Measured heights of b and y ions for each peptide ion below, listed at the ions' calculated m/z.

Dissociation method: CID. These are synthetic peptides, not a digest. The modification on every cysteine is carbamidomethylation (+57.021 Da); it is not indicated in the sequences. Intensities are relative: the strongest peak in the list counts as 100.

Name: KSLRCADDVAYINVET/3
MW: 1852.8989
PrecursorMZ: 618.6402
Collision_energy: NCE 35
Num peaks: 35
216.134 1 b2
243.163 1 b4²⁺
249.108 3 y2
323.179 1 b5²⁺
329.218 1 b3
348.177 1 y3
358.697 1 b6²⁺
416.211 7 b7²⁺
462.219 2 y4
473.724 8 b8²⁺
485.319 1 b4
523.258 17 b9²⁺
558.777 12 b10²⁺
575.304 2 y5
640.309 9 b11²⁺
645.350 1 b5
696.851 10 b12²⁺
716.387 1 b6
738.367 1 y6
753.872 20 b13²⁺
763.351 1 y13²⁺
803.406 55 b14²⁺
809.404 1 y7
819.893 1 y14²⁺
831.414 1 b7
863.409 1 y15²⁺
867.928 100 b15²⁺
908.472 1 y8
946.441 1 b8
1023.499 1 y9
1045.510 1 b9
1116.547 1 b10
1138.526 1 y10
1279.610 1 b11
1392.694 1 b12

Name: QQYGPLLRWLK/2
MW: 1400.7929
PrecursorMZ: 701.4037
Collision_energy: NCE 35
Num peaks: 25
257.124 18 b2
260.197 17 y2
358.234 4 y5²⁺
420.188 15 b3
446.276 33 y3
463.303 14 y7²⁺
477.209 5 b4
478.769 5 b8²⁺
491.813 26 y8²⁺
573.345 62 y9²⁺
574.262 8 b5
602.377 59 y4
628.351 100 b10²⁺
637.374 41 y10²⁺
687.346 15 b6
715.461 45 y5
800.430 8 b7
828.545 5 y6
925.598 51 y7
956.531 14 b8
982.620 74 y8
1142.611 14 b9
1145.683 88 y9
1255.695 35 b10
1273.742 16 y10

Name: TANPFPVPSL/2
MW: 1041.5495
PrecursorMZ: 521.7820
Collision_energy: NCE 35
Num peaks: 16
173.092 1 b2
219.134 3 y2
287.135 4 b3
316.187 90 y3
384.188 2 b4
415.255 3 y4
512.308 88 y5
531.256 13 b5
628.309 4 b6
659.376 1 y6
727.377 100 b7
756.429 13 y7
824.430 2 b8
870.472 1 y8
911.462 9 b9
941.509 1 y9

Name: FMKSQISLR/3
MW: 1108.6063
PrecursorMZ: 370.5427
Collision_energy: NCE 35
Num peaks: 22
144.605 1 y2²⁺
175.119 18 y1
188.121 4 y3²⁺
204.109 1 b3²⁺
244.663 6 y4²⁺
247.625 1 b4²⁺
279.116 10 b2
288.203 16 y2
311.655 26 b5²⁺
352.208 37 y6²⁺
375.235 55 y3
411.713 4 b7²⁺
416.256 100 y7²⁺
468.255 3 b8²⁺
481.776 69 y8²⁺
488.319 23 y4
494.243 2 b4
616.378 1 y5
622.302 25 b5
703.410 3 y6
735.386 2 b6
831.505 1 y7

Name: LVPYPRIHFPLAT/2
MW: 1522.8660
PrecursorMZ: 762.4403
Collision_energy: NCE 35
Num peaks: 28
310.213 1 b3
343.187 1 y6²⁺
401.239 7 y4
473.276 1 b4
488.790 1 b8²⁺
526.306 2 y9²⁺
548.308 5 y5
562.324 1 b9²⁺
570.329 1 b5
607.838 1 y10²⁺
610.851 1 b10²⁺
656.364 100 y11²⁺
667.393 4 b11²⁺
685.367 1 y6
702.911 11 b12²⁺
705.898 1 y12²⁺
726.430 1 b6
798.451 1 y7
839.514 1 b7
954.552 1 y8
976.573 4 b8
1051.605 6 y9
1123.641 12 b9
1214.668 1 y10
1220.694 1 b10
1311.721 6 y11
1333.778 1 b11
1404.815 1 b12

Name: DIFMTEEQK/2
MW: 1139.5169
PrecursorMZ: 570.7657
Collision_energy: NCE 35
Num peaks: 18
229.118 22 b2
267.132 1 y4²⁺
275.171 2 y2
376.187 21 b3
383.176 1 y6²⁺
404.214 5 y3
456.710 45 y7²⁺
507.227 14 b4
513.252 3 y8²⁺
533.257 15 y4
608.275 7 b5
634.304 30 y5
737.317 3 b6
765.345 35 y6
866.360 3 b7
912.413 100 y7
994.419 8 b8
1025.497 1 y8

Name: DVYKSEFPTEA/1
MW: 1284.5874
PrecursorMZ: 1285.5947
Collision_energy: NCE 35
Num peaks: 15
378.166 5 b3
417.198 13 y4
506.261 9 b4
564.266 20 y5
593.293 18 b5
693.309 2 y6
722.336 32 b6
780.341 4 y7
869.404 100 b7
908.436 19 y8
966.457 6 b8
1067.504 4 b9
1071.499 12 y9
1170.568 5 y10
1196.547 11 b10

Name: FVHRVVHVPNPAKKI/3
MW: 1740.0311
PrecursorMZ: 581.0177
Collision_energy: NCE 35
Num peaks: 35
230.168 1 y4²⁺
247.144 1 b2
260.197 8 y2
320.190 1 b5²⁺
335.716 1 y6²⁺
369.724 3 b6²⁺
384.203 36 b3
384.242 36 y7²⁺
388.292 3 y3
433.777 14 y8²⁺
438.254 100 b7²⁺
459.329 2 y4
487.788 85 b8²⁺
502.306 7 y9²⁺
536.314 4 b9²⁺
540.304 6 b4
556.382 19 y5
593.336 8 b10²⁺
601.374 1 y11²⁺
639.373 3 b5
641.862 3 b11²⁺
670.425 3 y6
677.381 10 b12²⁺
679.425 3 y12²⁺
738.441 11 b6
741.428 27 b13²⁺
747.954 15 y13²⁺
767.477 89 y7
805.476 6 b14²⁺
866.546 6 y8
875.500 20 b7
974.568 37 b8
1003.605 2 y9
1071.621 1 b9
1185.664 2 b10

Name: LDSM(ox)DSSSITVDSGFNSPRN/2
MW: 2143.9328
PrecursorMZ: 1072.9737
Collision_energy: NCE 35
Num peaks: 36
386.215 20 y3
463.186 1 b4
473.247 17 y4
578.213 7 b5
587.290 18 y5
597.281 1 y11²⁺
665.245 3 b6
697.339 2 y13²⁺
734.358 15 y6
740.855 2 y14²⁺
752.277 5 b7
784.371 3 y15²⁺
791.379 24 y7
839.309 6 b8
878.411 35 y8
915.402 6 y17²⁺
952.393 26 b9
958.918 13 y18²⁺
993.438 97 y9
1006.947 10 b19²⁺
1016.432 2 y19²⁺
1053.440 10 b10
1092.507 23 y10
1152.509 17 b11
1193.555 100 y11
1267.536 18 b12
1306.639 12 y12
1354.568 7 b13
1393.671 18 y13
1411.589 3 b14
1480.703 7 y14
1558.658 7 b15
1567.735 8 y15
1672.701 10 b16
1682.762 3 y16
1759.733 12 b17

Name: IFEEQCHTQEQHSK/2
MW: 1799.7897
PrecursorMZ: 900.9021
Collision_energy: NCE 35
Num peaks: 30
261.160 4 b2
371.204 25 y3
390.202 4 b3
429.209 3 y7²⁺
497.739 1 y8²⁺
499.262 21 y4
519.245 9 b4
577.754 6 y9²⁺
628.305 39 y5
641.783 29 y10²⁺
647.304 8 b5
706.305 22 y11²⁺
756.363 31 y6
770.826 76 y12²⁺
784.333 58 b12²⁺
807.334 18 b6
827.849 100 b13²⁺
844.360 37 y13²⁺
857.411 87 y7
944.393 46 b7
994.470 72 y8
1045.441 48 b8
1154.501 69 y9
1173.499 37 b9
1282.559 25 y10
1302.542 83 b10
1411.602 9 y11
1430.600 70 b11
1540.645 7 y12
1567.659 13 b12

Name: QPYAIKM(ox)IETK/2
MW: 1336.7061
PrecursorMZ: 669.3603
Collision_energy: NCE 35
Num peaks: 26
226.119 2 b2
248.160 26 y2
319.165 1 y5²⁺
351.203 1 b6²⁺
377.203 3 y3
389.182 1 b3
460.219 3 b4
475.273 3 y8²⁺
481.262 2 b8²⁺
490.287 5 y4
545.784 4 b9²⁺
556.805 32 y9²⁺
573.303 6 b5
596.308 23 b10²⁺
605.331 29 y10²⁺
637.323 100 y5
701.398 3 b6
765.417 16 y6
848.433 2 b7
878.502 7 y7
949.539 7 y8
961.518 3 b8
1090.560 8 b9
1112.602 12 y9
1191.608 7 b10
1209.655 9 y10

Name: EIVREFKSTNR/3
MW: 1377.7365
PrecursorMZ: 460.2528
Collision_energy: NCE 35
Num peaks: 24
145.085 1 y2²⁺
175.119 40 y1
239.124 6 y4²⁺
243.134 7 b2
289.162 9 y2
303.172 14 y5²⁺
314.177 5 b5²⁺
342.202 7 b3
376.706 32 y6²⁺
387.711 21 b6²⁺
390.210 18 y3
441.227 17 y7²⁺
451.758 100 b7²⁺
477.242 43 y4
495.274 10 b8²⁺
519.278 31 y8²⁺
568.812 34 y9²⁺
605.337 15 y5
625.354 16 y10²⁺
627.346 21 b5
752.405 1 y6
774.414 3 b6
881.448 1 y7
902.509 1 b7

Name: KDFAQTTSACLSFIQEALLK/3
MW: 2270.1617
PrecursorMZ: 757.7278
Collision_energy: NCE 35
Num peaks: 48
244.129 1 b2
260.197 17 y2
346.174 1 b6²⁺
351.213 1 y6²⁺
373.281 31 y3
391.198 3 b3
407.755 7 y7²⁺
440.214 2 b8²⁺
444.318 22 y4
462.235 10 b4
475.733 2 b9²⁺
481.289 10 y8²⁺
524.805 18 y9²⁺
555.748 8 b10²⁺
573.361 44 y5
581.348 14 y10²⁺
590.293 17 b5
612.290 30 b11²⁺
655.806 42 b12²⁺
661.363 15 y11²⁺
691.341 8 b6
696.881 5 y12²⁺
701.419 90 y6
729.340 42 b13²⁺
740.397 14 y13²⁺
785.882 17 b14²⁺
790.921 3 y14²⁺
792.389 8 b7
814.503 100 y7
841.445 19 y15²⁺
849.911 33 b15²⁺
879.421 14 b8
905.474 14 y16²⁺
940.993 35 y17²⁺
950.458 77 b9
961.572 73 y8
1014.527 5 y18²⁺
1048.604 77 y9
1072.041 2 y19²⁺
1110.488 15 b10
1161.688 14 y10
1223.573 12 b11
1310.604 6 b12
1321.718 5 y11
1392.755 1 y12
1457.673 3 b13
1479.788 1 y13
1570.757 2 b14